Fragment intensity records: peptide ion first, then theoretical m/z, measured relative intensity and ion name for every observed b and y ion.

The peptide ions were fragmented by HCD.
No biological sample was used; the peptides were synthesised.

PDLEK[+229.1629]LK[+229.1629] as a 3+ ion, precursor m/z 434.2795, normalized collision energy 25
213.087 = 350 b2
326.171 = 80 b3
376.276 = 330 y1
406.739 = 230 b5++
423.812 = 420 y3++
455.214 = 40 b4
463.281 = 70 b6++
488.334 = 509 y4++
489.360 = 280 y2
544.876 = 819 y5++
602.389 = 999 y6++

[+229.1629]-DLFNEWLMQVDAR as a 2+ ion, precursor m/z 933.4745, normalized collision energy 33
175.119 = 140 y1
246.156 = 999 y2
345.197 = 340 b1
458.281 = 180 b2
588.310 = 60 y5
605.350 = 150 b3
719.393 = 130 b4
832.435 = 100 y7
848.435 = 290 b5
1018.514 = 190 y8
1034.514 = 170 b6
1147.599 = 210 b7
1261.599 = 90 y10
1278.639 = 80 b8
1406.698 = 60 b9
1408.668 = 50 y11
1521.752 = 50 y12
1620.793 = 130 b11

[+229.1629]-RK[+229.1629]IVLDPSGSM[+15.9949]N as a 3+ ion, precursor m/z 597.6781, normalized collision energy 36
133.061 = 80 y1
280.096 = 40 y2
478.344 = 20 b4++
534.887 = 40 b5++
592.400 = 999 b6++
608.234 = 40 y6
640.926 = 20 b7++
684.442 = 70 b8++
712.953 = 160 b9++
756.469 = 130 b10++
1183.793 = 20 b6

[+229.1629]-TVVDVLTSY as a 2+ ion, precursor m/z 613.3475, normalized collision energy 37
182.081 = 170 y1
269.113 = 130 y2
331.218 = 40 b1
370.161 = 10 y3
430.286 = 100 b2
529.355 = 90 b3
644.382 = 999 b4
743.450 = 689 b5
856.534 = 180 b6
957.582 = 30 b7

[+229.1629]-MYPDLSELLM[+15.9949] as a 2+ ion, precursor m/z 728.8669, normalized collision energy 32
166.053 = 500 y1
279.137 = 420 y2
361.211 = 60 b1
392.221 = 50 y3
524.274 = 340 b2
736.354 = 470 b4
849.438 = 300 b5
936.470 = 170 b6
1065.512 = 999 b7
1178.596 = 450 b8
1291.681 = 110 b9

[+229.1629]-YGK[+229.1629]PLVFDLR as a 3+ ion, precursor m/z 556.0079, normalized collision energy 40
175.119 = 470 y1
288.203 = 999 y2
393.234 = 80 b1
403.230 = 30 y3
404.260 = 210 b3++
450.255 = 60 b2
452.786 = 10 b4++
509.328 = 310 b5++
550.298 = 50 y4
558.863 = 260 b6++
608.884 = 10 y8++
632.397 = 70 b7++
637.395 = 80 y9++
649.367 = 80 y5
689.910 = 529 b8++
746.452 = 40 b9++
762.451 = 30 y6
807.513 = 20 b3
859.504 = 230 y7

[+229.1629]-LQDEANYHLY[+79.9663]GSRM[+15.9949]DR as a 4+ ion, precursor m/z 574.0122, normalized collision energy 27
175.119 = 330 y1
343.254 = 110 b1
410.841 = 410 y9+++
465.195 = 250 y10+++
471.313 = 200 b2
490.686 = 230 y7++
503.210 = 260 y11+++
526.889 = 579 y12+++
547.228 = 679 y8++
569.903 = 450 y13+++
586.340 = 839 b3
600.796 = 160 b8++
608.245 = 70 y14+++
615.758 = 999 y9++
657.338 = 80 b9++
668.634 = 50 b14+++
697.290 = 360 y10++
706.977 = 350 b15+++
715.382 = 599 b4
754.311 = 410 y11++
786.419 = 250 b5
789.830 = 190 y12++
900.462 = 400 b6
1063.526 = 130 b7

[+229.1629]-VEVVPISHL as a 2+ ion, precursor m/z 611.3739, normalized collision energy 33
269.161 = 559 y2
329.239 = 70 b1
356.193 = 350 y3
458.281 = 130 b2
469.277 = 10 y4
545.827 = 140 b8++
557.350 = 330 b3
566.330 = 190 y5
656.418 = 999 b4
665.398 = 10 y6
753.471 = 80 b5
866.555 = 250 b6
953.587 = 300 b7

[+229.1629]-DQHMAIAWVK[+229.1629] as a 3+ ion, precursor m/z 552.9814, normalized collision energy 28
305.661 = 230 b3++
331.215 = 20 y3++
345.197 = 50 b1
371.181 = 360 b4++
376.276 = 290 y1
406.700 = 999 b5++
463.242 = 430 b6++
473.256 = 30 b2
475.344 = 340 y2
498.760 = 470 b7++
591.800 = 70 b8++
610.315 = 130 b3
641.334 = 30 b9++
661.423 = 380 y3
732.461 = 300 y4
741.355 = 20 b4
812.392 = 50 b5
845.545 = 80 y5
916.582 = 60 y6
925.476 = 20 b6
996.513 = 40 b7

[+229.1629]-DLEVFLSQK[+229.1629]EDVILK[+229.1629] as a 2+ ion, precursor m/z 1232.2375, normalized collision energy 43
345.197 = 559 b1
376.276 = 500 y1
458.281 = 230 b2
489.360 = 290 y2
587.324 = 999 b3
602.444 = 150 y3
686.392 = 519 b4
701.512 = 170 y4
759.469 = 50 y9++
816.011 = 20 y10++
816.539 = 60 y5
824.472 = 30 b10++
833.461 = 360 b5
881.985 = 260 b11++
931.519 = 40 b12++
945.582 = 60 y6
946.545 = 150 b6
1033.577 = 40 b7
1302.840 = 20 y7
1762.963 = 30 b11

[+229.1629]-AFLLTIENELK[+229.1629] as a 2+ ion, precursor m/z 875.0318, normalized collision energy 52
301.207 = 999 b1
376.276 = 120 y1
448.276 = 569 b2
489.360 = 40 y2
561.360 = 220 b3
674.444 = 70 b4
732.445 = 10 y4
775.492 = 20 b5

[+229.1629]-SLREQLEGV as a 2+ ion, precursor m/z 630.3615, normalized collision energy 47
118.086 = 533 y1
175.108 = 483 y2
304.150 = 17 y3
317.202 = 899 b1
358.219 = 400 b4++
422.248 = 516 b5++
430.286 = 999 b2
478.790 = 100 b6++
543.311 = 200 b7++
571.822 = 67 b8++
586.387 = 50 b3
715.430 = 749 b4
830.437 = 50 y7
843.489 = 117 b5
943.521 = 67 y8